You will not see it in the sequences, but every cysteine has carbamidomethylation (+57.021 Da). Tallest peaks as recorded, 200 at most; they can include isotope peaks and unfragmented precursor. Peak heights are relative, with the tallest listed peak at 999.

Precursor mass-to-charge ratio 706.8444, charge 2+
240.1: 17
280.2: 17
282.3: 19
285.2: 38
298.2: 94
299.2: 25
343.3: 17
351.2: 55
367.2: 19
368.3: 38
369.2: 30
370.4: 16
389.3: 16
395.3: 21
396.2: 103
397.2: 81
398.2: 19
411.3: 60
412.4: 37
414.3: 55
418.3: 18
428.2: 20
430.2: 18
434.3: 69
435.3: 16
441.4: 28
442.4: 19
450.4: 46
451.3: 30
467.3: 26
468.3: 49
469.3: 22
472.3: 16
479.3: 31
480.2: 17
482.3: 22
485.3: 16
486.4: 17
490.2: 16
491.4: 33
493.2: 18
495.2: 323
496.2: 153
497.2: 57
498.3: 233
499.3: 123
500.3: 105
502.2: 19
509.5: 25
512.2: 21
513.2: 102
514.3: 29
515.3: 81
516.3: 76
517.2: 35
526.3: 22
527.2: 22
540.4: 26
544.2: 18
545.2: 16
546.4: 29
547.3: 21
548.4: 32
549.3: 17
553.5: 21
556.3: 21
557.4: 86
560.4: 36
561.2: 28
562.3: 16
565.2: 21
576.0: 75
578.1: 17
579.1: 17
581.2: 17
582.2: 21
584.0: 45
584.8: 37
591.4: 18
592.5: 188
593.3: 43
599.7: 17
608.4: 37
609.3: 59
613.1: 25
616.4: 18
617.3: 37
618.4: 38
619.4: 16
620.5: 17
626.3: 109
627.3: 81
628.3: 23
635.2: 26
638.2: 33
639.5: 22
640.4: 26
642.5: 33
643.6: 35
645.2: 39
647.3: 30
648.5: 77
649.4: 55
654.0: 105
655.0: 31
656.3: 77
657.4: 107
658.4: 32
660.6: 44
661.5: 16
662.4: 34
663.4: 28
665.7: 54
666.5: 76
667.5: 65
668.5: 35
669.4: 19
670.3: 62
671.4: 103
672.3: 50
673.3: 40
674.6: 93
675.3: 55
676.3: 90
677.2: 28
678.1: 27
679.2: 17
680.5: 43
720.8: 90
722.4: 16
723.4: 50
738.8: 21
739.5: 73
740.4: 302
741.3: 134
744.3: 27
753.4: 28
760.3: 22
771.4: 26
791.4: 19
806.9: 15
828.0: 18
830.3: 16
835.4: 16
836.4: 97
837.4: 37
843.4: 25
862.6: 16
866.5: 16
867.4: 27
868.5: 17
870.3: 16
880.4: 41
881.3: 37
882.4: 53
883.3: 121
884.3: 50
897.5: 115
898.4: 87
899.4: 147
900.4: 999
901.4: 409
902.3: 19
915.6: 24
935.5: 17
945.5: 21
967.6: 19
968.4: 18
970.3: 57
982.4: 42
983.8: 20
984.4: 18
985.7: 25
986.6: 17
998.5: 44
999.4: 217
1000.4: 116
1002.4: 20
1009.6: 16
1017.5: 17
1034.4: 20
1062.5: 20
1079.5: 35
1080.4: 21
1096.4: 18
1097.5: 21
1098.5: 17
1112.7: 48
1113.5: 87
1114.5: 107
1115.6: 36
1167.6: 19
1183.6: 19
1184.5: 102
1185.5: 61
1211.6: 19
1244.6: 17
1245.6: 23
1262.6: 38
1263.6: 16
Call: EVANVCNQSLM(+15.99)K(+4.03)
Match probability: 0.99
Modifications: oxidation on M11 and a SILAC label on K12
Chemical formula: C56H93[2H]4N17O21S2
Calculated mass: 1411.6737 Da
Bond coverage: 10 of 11
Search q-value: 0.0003
From protein: Protein VAC14 homolog (VAC14, Q08AM6)
Residues: 319-330
Taxon: Homo sapiens
Measured neutral mass: 1411.674 Da
Fragment matches: y2 (298.2) | b4-H2O (396.2) | b5-H2O (495.2) | y4 (498.3) | b5 (513.2) | b5 13C (514.3) | y9++ (557.4) | y5-NH3 (609.3) | y5 (626.3) | y6 (740.4) | y6 13C (741.3) | y7-H2O (882.4) | y7-NH3 (883.3) | y7-NH3 13C (884.3) | y7 (900.4) | y7 13C (901.4) | y8-NH3 (982.4) | y8 (999.4) | y8 13C (1000.4) | b9 (1002.4) | b10-H2O (1097.5) | y9 (1113.5) | y10 (1184.5) | y10 13C (1185.5) | b11 (1262.6) | b11 13C (1263.6)

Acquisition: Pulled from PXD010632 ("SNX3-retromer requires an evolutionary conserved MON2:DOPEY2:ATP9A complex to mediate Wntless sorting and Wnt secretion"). Taxonomy: Homo sapiens. Experimental condition: strain: RPE-1; material: cell lysate; extract: GFP nanotrap immunoprecipitation; silac channels: GFP (light), GFP-SNX3 (medium), GFP-SNX12 (heavy). Enzyme: trypsin. Acquired on LTQ Orbitrap Velos with CID. The fragment scans are low resolution (about ±0.5 m/z).